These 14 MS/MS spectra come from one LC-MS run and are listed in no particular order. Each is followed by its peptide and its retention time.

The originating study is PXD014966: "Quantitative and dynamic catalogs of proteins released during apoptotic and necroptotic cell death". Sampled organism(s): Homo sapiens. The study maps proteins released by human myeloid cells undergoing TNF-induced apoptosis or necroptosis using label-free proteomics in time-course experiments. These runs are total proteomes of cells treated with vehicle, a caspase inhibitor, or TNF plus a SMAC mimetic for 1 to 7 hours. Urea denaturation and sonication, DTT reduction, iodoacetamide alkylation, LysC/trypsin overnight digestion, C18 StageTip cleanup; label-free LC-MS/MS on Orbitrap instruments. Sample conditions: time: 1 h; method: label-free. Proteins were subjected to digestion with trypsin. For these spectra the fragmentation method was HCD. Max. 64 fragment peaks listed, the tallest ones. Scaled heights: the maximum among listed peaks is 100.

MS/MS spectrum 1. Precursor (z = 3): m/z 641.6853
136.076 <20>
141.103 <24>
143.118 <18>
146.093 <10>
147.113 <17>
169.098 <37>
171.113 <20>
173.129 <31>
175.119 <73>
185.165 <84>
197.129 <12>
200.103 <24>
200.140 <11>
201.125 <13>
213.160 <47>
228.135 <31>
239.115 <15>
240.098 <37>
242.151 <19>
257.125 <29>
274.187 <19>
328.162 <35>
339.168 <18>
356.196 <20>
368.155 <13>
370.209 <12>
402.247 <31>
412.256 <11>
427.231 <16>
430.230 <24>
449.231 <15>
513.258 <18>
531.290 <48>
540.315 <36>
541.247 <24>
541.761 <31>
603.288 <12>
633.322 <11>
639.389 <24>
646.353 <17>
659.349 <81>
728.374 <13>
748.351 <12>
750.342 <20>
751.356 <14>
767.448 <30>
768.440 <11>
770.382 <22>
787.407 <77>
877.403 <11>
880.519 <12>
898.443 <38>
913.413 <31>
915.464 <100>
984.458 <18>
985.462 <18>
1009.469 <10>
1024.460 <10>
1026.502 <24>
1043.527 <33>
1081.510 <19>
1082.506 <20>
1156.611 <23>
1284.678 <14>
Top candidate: VIAQQVQLQQQQEQVR [0.99]
Peak annotations: 175.119 (y1), 185.165 (a2), 200.103 (int. AQ), 200.140 (int. QV-CO), 213.160 (b2), 228.135 (int. QV), 242.151 (int. QL), 257.125 (int. QQ), 274.187 (y2), 328.162 (int. AQQ), 356.196 (int. QQV), 370.209 (int. QLQ), 402.247 (y3), 412.256 (b4), 427.231 (int. AQQV), 449.231 (y7-H2O(2+)), 513.258 (y8-H2O(2+)), 531.290 (y4), 540.315 (b5), 639.389 (b6), 659.349 (y5), 767.448 (b7), 770.382 (y6-NH3), 787.407 (y6), 880.519 (b8), 898.443 (y7-NH3), 915.464 (y7), 1026.502 (y8-NH3), 1043.527 (y8), 1156.611 (y9), 1284.678 (y10)
Elution time: 43.5 minutes

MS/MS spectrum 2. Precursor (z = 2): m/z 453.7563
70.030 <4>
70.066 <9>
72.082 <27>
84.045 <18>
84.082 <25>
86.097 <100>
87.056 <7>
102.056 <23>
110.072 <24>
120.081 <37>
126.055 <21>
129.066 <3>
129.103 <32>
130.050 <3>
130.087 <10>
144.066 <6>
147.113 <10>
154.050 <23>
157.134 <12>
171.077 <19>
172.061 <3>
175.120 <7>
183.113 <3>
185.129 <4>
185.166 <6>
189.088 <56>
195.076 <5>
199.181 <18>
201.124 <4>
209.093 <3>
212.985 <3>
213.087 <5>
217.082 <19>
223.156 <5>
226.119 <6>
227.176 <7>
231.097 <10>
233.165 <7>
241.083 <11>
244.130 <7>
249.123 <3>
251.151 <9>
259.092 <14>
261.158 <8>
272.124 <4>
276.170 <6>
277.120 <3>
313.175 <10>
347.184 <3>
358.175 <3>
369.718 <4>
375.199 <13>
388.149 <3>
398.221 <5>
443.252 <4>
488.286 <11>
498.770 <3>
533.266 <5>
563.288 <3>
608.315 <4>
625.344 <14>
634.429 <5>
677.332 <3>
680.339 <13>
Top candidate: ILFQETR [0.90]
Peak annotations: 84.045 (immonium E-H2O), 86.097 (immonium L/I), 102.056 (immonium E), 120.081 (immonium F), 175.120 (y1), 199.181 (a2), 227.176 (b2), 276.170 (y2), 533.266 (y4), 680.339 (y5)
Elution time: 40.9 minutes

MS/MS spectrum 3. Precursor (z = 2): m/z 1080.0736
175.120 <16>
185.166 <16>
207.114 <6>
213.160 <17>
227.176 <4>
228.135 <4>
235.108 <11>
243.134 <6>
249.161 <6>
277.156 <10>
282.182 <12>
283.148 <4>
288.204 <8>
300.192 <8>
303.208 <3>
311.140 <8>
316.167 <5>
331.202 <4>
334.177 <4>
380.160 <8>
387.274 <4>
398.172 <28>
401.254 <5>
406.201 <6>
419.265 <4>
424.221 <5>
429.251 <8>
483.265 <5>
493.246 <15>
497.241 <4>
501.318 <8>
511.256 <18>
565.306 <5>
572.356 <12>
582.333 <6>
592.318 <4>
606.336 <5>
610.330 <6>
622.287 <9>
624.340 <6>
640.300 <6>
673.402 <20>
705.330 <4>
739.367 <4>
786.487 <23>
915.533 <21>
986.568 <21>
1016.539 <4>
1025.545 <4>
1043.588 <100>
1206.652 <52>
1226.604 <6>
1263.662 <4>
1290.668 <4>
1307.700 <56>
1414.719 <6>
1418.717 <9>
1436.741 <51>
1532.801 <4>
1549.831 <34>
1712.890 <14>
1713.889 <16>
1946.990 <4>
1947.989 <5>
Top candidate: LVSFYLETYGAELTANVLR [0.99]
Peak annotations: 175.120 (y1), 185.166 (a2), 207.114 (int. SF-CO), 213.160 (b2), 235.108 (int. SF), 243.134 (int. LE), 249.161 (int. YL-CO), 277.156 (int. YL), 282.182 (b3-H2O), 283.148 (int. FY-CO), 288.204 (y2), 300.192 (b3), 311.140 (int. FY), 316.167 (int. VSF-H2O), 334.177 (int. VSF), 380.160 (int. SFY-H2O), 387.274 (y3), 398.172 (int. SFY), 406.201 (int. YLE), 429.251 (b4-H2O), 497.241 (int. VSFY), 501.318 (y4), 511.256 (int. SFYL), 572.356 (y5), 582.333 (a5), 592.318 (b5-H2O), 610.330 (b5), 673.402 (y6), 786.487 (y7), 915.533 (y8), 986.568 (y9), 1043.588 (y10), 1206.652 (y11), 1226.604 (b11-H2O), 1290.668 (y12-NH3), 1307.700 (y12), 1436.741 (y13), 1532.801 (y14-NH3), 1549.831 (y14), 1712.890 (y15), 1713.889 (y15 isotope), 1946.990 (y17), 1947.989 (y17 isotope)
Elution time: 97.8 minutes

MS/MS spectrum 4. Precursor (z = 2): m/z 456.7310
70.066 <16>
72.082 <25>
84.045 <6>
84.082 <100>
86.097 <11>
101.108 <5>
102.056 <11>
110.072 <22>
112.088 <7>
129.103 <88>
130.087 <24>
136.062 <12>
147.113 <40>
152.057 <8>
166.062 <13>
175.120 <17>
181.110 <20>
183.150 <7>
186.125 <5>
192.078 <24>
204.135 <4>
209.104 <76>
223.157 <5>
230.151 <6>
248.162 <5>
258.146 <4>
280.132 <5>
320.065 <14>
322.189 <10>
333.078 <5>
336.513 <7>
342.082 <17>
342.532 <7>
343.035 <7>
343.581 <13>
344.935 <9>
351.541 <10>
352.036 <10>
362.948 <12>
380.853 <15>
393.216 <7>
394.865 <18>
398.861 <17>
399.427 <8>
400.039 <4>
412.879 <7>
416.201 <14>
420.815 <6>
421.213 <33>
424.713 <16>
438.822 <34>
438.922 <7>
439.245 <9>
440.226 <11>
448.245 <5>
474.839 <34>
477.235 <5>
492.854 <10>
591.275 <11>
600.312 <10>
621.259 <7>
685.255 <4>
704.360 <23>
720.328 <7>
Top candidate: AHINNSEK [0.99]
Peak annotations: 84.045 (immonium E-H2O), 84.082 (immonium K-NH3), 86.097 (immonium L/I), 101.108 (immonium K), 102.056 (immonium E), 110.072 (immonium H), 129.103 (y1-H2O), 130.087 (y1-NH3), 147.113 (y1), 181.110 (a2), 209.104 (b2), 258.146 (y2-H2O), 322.189 (b3), 421.213 (y7(2+)), 477.235 (y4), 591.275 (y5), 704.360 (y6)
Elution time: 2.0 minutes

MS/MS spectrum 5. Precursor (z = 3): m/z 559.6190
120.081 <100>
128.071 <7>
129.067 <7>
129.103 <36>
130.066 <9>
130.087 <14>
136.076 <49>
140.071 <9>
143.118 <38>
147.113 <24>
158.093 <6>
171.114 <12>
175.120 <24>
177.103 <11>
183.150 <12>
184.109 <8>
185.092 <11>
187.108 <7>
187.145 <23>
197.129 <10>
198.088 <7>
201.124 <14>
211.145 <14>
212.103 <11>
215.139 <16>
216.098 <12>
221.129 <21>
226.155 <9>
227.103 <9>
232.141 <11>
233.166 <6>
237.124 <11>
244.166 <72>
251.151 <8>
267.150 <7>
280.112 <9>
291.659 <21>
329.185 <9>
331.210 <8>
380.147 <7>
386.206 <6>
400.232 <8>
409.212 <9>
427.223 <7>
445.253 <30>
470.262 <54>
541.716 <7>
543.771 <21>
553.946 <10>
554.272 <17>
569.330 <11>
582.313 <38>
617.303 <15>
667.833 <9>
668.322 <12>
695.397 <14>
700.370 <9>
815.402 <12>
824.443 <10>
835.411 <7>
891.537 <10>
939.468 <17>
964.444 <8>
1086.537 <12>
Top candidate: QTLTFFDELHNVGR [0.99]
Peak annotations: 120.081 (immonium F), 158.093 (y1-NH3), 175.120 (y1), 212.103 (b2-H2O), 232.141 (y2), 291.659 (y5(2+)), 331.210 (y3), 427.223 (b4-NH3), 445.253 (y4), 543.771 (y9(2+)), 553.946 (parent-NH3(3+)), 582.313 (y5), 617.303 (y10(2+)), 667.833 (y11(2+)), 695.397 (y6), 824.443 (y7), 939.468 (y8), 964.444 (b8-H2O), 1086.537 (y9)
Elution time: 78.9 minutes

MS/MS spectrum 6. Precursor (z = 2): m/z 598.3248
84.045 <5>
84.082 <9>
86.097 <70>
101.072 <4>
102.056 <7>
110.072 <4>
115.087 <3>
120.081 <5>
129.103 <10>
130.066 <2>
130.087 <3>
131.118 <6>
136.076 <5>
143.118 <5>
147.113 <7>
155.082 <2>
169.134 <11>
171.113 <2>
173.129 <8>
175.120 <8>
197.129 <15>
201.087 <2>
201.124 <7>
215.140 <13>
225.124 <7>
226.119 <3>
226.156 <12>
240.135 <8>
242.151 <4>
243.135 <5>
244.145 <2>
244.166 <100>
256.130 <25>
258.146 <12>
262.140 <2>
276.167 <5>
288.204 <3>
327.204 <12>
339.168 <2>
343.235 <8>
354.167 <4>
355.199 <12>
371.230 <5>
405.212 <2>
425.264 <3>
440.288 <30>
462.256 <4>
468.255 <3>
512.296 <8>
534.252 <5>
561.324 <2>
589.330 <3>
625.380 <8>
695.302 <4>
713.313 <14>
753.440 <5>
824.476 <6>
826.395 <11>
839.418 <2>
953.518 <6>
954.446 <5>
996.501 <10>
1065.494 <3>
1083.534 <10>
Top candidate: ELEAQLSHLR [0.99]
Peak annotations: 84.045 (immonium E-H2O), 86.097 (immonium L/I), 101.072 (immonium Q), 102.056 (a1), 110.072 (immonium H), 175.120 (y1), 215.140 (a2), 225.124 (b2-H2O), 243.135 (b2), 288.204 (y2), 354.167 (b3-H2O), 425.264 (y3), 468.255 (y8-H2O(2+)), 512.296 (y4), 625.380 (y5), 753.440 (y6), 824.476 (y7), 953.518 (y8)
Elution time: 43.0 minutes

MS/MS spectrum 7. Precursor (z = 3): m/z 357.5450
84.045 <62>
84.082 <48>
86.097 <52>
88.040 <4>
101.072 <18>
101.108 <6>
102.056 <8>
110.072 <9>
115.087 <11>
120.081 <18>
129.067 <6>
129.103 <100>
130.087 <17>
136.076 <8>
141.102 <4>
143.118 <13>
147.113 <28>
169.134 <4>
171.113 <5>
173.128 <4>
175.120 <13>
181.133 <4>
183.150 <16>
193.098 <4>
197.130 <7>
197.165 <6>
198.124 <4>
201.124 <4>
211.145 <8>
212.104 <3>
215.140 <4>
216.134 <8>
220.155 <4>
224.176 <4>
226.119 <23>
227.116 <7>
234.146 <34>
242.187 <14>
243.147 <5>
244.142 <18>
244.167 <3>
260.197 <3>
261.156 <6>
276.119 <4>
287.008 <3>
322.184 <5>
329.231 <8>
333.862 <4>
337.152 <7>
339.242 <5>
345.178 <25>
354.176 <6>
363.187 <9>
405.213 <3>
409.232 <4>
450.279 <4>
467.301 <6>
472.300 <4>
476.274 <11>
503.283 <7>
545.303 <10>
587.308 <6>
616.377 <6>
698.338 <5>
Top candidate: KIPQQLESK [0.99]
Peak annotations: 84.045 (immonium E-H2O), 84.082 (immonium K-NH3), 86.097 (immonium L/I), 101.072 (immonium Q), 101.108 (a1), 102.056 (immonium E), 129.103 (y1-H2O), 130.087 (y1-NH3), 147.113 (y1), 216.134 (y2-H2O), 224.176 (b2-H2O), 234.146 (y2), 242.187 (b2), 339.242 (b3), 345.178 (y3-H2O), 354.176 (int. PQQ), 363.187 (y3), 467.301 (b4), 476.274 (y4), 587.308 (y5-NH3)
Elution time: 21.1 minutes

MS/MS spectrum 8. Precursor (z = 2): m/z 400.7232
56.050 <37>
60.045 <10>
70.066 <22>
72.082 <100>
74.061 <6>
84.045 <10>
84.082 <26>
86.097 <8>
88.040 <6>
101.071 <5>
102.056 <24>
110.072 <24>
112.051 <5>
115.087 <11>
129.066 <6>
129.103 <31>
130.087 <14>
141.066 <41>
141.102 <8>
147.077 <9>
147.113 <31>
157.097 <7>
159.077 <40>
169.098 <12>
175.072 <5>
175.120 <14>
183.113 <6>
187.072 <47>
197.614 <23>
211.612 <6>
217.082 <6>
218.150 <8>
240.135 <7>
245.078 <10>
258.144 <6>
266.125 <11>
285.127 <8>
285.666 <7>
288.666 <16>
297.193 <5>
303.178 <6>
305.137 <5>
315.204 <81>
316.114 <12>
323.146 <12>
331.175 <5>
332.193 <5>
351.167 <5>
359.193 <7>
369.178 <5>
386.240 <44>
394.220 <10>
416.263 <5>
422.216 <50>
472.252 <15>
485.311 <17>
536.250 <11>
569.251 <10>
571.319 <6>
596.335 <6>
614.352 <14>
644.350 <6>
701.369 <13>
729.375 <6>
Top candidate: VGNNLQR [0.98]
Peak annotations: 72.082 (immonium V), 84.045 (immonium Q-NH3), 86.097 (immonium L/I), 101.071 (immonium Q), 129.103 (a2), 157.097 (b2), 175.120 (y1), 303.178 (y2), 416.263 (y3), 644.350 (y5), 701.369 (y6)
Likely interfering peptide: ADEVAPAK/2 at m/z 400.71, with 147.113 (y1), 187.072 (b2), 218.150 (y2), 315.204 (y3), 316.114 (b3), 386.240 (y4), 485.311 (y5), 614.352 (y6), 729.375 (y7)
Elution time: 12.3 minutes

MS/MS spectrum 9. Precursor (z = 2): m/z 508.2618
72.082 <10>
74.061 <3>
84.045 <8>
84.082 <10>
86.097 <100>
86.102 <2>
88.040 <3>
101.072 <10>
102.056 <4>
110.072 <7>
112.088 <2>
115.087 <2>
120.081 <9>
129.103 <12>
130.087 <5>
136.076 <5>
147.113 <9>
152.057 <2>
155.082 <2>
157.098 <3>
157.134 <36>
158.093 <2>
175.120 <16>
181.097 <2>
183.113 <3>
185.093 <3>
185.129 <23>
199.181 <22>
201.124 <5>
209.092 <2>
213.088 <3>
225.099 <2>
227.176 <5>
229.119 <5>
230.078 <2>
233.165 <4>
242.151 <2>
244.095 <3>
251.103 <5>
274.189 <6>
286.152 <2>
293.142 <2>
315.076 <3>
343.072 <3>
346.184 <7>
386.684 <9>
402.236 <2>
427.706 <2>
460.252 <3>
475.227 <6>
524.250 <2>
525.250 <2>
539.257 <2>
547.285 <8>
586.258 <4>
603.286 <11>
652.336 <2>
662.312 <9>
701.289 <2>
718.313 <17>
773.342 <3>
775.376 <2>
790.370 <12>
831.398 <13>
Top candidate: ALLDQEGNR [0.99]
Peak annotations: 84.045 (immonium E-H2O), 86.097 (immonium L/I), 88.040 (immonium D), 101.072 (immonium Q), 102.056 (immonium E), 112.088 (immonium R-NH3), 157.134 (a2), 158.093 (y1-NH3), 175.120 (y1), 185.129 (b2), 199.181 (int. LL-CO), 201.124 (int. LD-CO), 227.176 (int. LL), 229.119 (int. LD), 244.095 (int. DQ), 293.142 (y5-H2O(2+)), 346.184 (y3), 475.227 (y4), 586.258 (y5-NH3), 603.286 (y5), 652.336 (b6-H2O), 701.289 (y6-NH3), 718.313 (y6), 831.398 (y7)
Elution time: 25.0 minutes

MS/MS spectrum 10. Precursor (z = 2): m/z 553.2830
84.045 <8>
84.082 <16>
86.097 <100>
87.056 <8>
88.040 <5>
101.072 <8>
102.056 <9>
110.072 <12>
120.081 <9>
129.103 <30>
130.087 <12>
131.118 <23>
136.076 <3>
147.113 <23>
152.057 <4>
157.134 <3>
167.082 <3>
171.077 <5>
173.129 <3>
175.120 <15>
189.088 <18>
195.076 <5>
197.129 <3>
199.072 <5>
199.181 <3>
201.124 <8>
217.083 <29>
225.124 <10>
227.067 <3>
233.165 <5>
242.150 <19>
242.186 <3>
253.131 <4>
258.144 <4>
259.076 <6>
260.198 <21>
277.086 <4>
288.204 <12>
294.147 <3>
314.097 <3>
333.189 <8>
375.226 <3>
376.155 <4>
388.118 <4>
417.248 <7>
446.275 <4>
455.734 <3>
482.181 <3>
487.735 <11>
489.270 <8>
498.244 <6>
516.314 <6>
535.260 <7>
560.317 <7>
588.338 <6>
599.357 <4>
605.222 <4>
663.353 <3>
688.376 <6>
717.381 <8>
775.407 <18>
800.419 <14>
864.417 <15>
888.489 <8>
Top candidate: LQM(+15.99)EVNDIK [0.99]
Peak annotations: 84.045 (immonium E-H2O), 84.082 (immonium K-NH3), 86.097 (immonium L/I), 87.056 (immonium N), 88.040 (immonium D), 101.072 (immonium Q), 102.056 (immonium E), 129.103 (y1-H2O), 130.087 (y1-NH3), 147.113 (y1), 225.124 (b2-NH3), 242.150 (b2), 242.186 (y2-H2O), 260.198 (y2), 375.226 (y3), 376.155 (int. M(+15.99)EV), 487.735 (y8-H2O(2+)), 489.270 (y4), 588.338 (y5), 717.381 (y6), 800.419 (y7-CH4SO), 864.417 (y7)
Elution time: 27.1 minutes

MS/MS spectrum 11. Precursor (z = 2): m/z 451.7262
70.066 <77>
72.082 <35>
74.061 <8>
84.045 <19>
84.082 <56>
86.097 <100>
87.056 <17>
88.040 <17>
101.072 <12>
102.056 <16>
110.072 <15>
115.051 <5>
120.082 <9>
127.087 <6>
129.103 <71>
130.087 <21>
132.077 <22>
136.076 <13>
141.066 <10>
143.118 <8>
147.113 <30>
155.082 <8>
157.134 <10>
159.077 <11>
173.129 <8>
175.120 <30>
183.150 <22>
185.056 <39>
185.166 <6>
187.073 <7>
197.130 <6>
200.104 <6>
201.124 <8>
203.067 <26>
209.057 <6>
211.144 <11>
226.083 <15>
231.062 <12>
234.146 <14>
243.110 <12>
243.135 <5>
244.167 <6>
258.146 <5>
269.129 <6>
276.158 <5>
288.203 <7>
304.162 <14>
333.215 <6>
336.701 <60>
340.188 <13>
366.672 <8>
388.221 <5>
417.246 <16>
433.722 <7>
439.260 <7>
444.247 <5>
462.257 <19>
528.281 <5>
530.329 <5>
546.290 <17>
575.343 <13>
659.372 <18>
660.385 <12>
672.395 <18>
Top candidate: DDPIEVSK [0.99]
Peak annotations: 70.066 (immonium P), 72.082 (immonium V), 84.045 (immonium E-H2O), 84.082 (immonium K-NH3), 86.097 (immonium L/I), 88.040 (a1), 102.056 (immonium E), 129.103 (y1-H2O), 130.087 (y1-NH3), 147.113 (y1), 183.150 (int. PI-CO), 203.067 (a2), 211.144 (int. PI), 231.062 (b2), 234.146 (y2), 243.135 (int. IE), 333.215 (y3), 336.701 (y6(2+)), 340.188 (int. PIE), 439.260 (int. PIEV), 444.247 (y4-H2O), 462.257 (y4), 575.343 (y5), 672.395 (y6)
Elution time: 27.8 minutes

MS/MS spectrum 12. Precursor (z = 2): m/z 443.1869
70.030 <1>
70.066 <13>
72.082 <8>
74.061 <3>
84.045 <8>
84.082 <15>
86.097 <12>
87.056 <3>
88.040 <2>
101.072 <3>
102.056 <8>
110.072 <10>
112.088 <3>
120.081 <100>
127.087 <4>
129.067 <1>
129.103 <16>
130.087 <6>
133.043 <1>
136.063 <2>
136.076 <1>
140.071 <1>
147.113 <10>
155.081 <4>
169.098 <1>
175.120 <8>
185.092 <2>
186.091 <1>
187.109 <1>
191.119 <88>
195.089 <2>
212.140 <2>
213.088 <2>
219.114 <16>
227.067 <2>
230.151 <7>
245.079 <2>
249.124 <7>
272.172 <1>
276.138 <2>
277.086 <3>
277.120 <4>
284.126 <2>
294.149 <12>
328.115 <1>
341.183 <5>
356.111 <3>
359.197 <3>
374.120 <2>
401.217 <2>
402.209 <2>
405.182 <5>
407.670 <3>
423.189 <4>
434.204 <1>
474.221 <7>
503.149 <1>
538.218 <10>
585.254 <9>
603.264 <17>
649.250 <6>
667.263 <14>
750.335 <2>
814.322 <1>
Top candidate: AFEDEM(+15.99)K [0.99]
Peak annotations: 84.045 (immonium E-H2O), 84.082 (immonium K-NH3), 88.040 (immonium D), 102.056 (immonium E), 120.081 (immonium F), 129.103 (y1-H2O), 130.087 (y1-NH3), 147.113 (y1), 191.119 (a2), 219.114 (b2), 227.067 (int. ED-H2O), 230.151 (y2-CH4SO), 245.079 (int. ED), 276.138 (y2-H2O), 277.086 (int. EM(+15.99)), 277.120 (y2-NH3), 294.149 (y2), 356.111 (int. EDE-H2O), 374.120 (int. EDE), 405.182 (y3-H2O), 407.670 (y6(2+)), 423.189 (y3), 474.221 (y4-CH4SO), 538.218 (y4), 603.264 (y5-CH4SO), 649.250 (y5-H2O), 667.263 (y5), 750.335 (y6-CH4SO)
Elution time: 13.7 minutes

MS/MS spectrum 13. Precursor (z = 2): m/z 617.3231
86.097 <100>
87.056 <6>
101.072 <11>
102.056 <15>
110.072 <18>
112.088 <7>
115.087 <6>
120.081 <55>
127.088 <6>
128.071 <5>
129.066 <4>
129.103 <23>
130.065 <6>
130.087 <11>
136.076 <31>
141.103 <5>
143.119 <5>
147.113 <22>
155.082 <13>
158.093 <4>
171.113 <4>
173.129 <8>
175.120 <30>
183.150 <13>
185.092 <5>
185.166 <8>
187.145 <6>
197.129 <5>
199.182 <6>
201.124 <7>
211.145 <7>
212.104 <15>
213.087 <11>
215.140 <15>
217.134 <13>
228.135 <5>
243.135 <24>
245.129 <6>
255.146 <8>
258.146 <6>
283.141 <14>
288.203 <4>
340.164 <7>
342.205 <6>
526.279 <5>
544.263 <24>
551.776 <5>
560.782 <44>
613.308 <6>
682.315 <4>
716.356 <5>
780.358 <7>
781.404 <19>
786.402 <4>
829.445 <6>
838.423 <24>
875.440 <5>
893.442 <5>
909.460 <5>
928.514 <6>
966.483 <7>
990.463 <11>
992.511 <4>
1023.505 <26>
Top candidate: LPGGAGPASGFFR [0.99]
Peak annotations: 86.097 (immonium L/I), 101.072 (int. GA-CO), 112.088 (immonium R-NH3), 120.081 (immonium F), 127.088 (int. PG-CO), 129.066 (int. GA), 155.082 (int. PG), 158.093 (y1-NH3), 175.120 (y1), 183.150 (a2), 211.145 (b2), 212.104 (int. PGG), 283.141 (int. PGGA), 340.164 (int. PGGAG), 526.279 (y4), 551.776 (y12-H2O(2+)), 560.782 (y12(2+)), 613.308 (y5), 781.404 (y7), 838.423 (y8), 909.460 (y9), 966.483 (y10), 1023.505 (y11)
Likely interfering peptide: IEVIEIM(+15.99)TDR/2 at m/z 617.82, with 243.135 (b2), 342.205 (b3), 780.358 (y6), 893.442 (y7), 992.511 (y8)
Elution time: 64.8 minutes

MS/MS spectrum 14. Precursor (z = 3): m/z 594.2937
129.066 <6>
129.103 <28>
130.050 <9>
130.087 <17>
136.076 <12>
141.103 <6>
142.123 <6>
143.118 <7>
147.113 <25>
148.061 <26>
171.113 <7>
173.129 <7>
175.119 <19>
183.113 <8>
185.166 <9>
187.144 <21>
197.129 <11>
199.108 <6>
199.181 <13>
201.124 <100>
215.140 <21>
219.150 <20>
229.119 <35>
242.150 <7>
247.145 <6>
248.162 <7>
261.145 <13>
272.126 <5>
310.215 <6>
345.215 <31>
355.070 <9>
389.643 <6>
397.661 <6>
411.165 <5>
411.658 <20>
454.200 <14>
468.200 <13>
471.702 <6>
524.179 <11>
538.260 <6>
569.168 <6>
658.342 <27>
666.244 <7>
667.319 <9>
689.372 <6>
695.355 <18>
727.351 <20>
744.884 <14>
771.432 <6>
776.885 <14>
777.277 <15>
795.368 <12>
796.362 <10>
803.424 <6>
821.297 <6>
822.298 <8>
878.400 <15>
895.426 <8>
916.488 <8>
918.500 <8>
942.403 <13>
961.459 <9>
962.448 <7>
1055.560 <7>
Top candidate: DLVGM(+15.99)GHHFLPSEPTK [0.99]
Peak annotations: 129.103 (y1-H2O), 130.087 (y1-NH3), 147.113 (y1), 201.124 (a2), 229.119 (b2), 248.162 (y2), 345.215 (y3), 658.342 (y6), 695.355 (y13-CH4SO(2+)), 727.351 (y13(2+)), 744.884 (y14-CH4SO(2+)), 771.432 (y7), 776.885 (y14(2+)), 918.500 (y8), 1055.560 (y9)
Elution time: 50.3 minutes